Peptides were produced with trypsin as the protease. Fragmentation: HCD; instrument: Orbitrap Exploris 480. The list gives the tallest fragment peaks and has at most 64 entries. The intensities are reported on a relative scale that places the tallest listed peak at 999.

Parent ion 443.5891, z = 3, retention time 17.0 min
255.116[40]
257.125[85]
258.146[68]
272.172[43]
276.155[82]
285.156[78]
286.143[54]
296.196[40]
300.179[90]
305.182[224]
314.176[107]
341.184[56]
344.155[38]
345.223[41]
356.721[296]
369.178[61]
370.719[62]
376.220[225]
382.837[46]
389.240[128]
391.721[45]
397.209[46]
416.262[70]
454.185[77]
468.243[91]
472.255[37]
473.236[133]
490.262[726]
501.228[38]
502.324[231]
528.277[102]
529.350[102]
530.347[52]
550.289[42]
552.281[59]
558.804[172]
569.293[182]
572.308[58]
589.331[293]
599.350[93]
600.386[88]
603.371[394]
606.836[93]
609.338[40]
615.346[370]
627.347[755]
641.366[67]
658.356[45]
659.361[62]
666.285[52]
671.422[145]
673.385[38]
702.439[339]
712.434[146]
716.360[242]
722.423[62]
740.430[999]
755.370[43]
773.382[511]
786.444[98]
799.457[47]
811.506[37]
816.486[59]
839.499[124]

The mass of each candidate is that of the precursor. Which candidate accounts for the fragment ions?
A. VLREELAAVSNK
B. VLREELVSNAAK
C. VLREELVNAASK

(C)

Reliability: 0.99
Marked peaks: 305.182 is y3 | 376.220 is y4 | 490.262 is y5 | 589.331 is y6 | 558.804 is y10^2+ | 615.346 is y11^2+ | 627.347 is b5 | 314.176 is b5^2+ | 740.430 is b6 | 370.719 is b6^2+ | 839.499 is b7 | 472.255 is y5-18 | 473.236 is y5-17 | 572.308 is y6-17 | 550.289 is y10-17^2+ | 606.836 is y11-17^2+ | 609.338 is b5-18 | 722.423 is b6-18 | 599.350 is a5 | 712.434 is a6 | 811.506 is a7 | 257.125 is internal NAA | 344.155 is internal NAAS | 528.277 is internal LREE
Probable second peptide in the scan: ANVTLLEK/2 at m/z 444.26, with 276.155 is y2 | 285.156 is b3 | 389.240 is y3 | 502.324 is y4 | 603.371 is y5 | 702.439 is y6 | 816.486 is y7